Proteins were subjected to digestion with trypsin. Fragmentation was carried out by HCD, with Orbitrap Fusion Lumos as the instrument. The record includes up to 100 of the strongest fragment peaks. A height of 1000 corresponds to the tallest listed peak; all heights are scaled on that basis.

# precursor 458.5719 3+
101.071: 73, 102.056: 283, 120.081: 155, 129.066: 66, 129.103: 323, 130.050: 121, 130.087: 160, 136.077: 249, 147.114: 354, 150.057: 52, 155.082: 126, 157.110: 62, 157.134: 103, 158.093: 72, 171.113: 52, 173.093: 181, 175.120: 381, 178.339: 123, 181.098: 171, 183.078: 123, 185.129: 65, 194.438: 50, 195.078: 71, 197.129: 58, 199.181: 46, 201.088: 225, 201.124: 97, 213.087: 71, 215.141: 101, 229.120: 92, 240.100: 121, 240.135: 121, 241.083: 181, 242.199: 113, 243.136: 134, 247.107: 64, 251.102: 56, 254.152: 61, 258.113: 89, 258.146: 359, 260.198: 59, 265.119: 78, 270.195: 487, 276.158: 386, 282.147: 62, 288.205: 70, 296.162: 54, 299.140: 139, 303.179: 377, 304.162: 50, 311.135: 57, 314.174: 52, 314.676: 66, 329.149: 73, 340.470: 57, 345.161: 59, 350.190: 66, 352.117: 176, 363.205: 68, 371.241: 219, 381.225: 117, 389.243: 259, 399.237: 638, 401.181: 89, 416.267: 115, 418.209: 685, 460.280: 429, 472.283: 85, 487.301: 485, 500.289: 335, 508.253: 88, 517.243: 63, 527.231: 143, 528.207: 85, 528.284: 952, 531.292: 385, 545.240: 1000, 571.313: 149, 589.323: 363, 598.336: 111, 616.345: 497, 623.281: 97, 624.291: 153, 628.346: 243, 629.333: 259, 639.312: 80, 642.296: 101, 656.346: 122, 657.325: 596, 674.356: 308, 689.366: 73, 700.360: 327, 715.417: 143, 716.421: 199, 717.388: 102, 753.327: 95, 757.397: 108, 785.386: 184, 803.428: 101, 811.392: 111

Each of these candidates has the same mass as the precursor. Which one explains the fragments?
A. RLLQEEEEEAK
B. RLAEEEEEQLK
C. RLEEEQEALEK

RLEEEQEALEK, labeled C.

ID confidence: 99%
Peak annotations: Imm-Q (101.07), Imm-E (102.06), y(1)-H2O+ (129.10), y(1)-NH3+ (130.09), y(1)+ (147.11), a(2)+ (242.20), y(2)-H2O+ (258.15), b(2)+ (270.20), y(2)+ (276.16), int. EAL-H2O (296.16), int. QEA-H2O (311.14), int. EAL (314.17), int. QEA (329.15), y(6)-H2O++ (350.19), a(3)+ (371.24), b(3)-H2O+ (381.23), y(3)+ (389.24), b(3)+ (399.24), y(4)+ (460.28), a(4)+ (500.29), b(4)+ (528.28), y(5)-H2O+ (571.31), y(5)+ (589.32), a(5)+ (629.33), b(5)-H2O+ (639.31), b(5)+ (657.33), y(6)-NH3+ (700.36), y(6)+ (717.39), b(6)+ (785.39)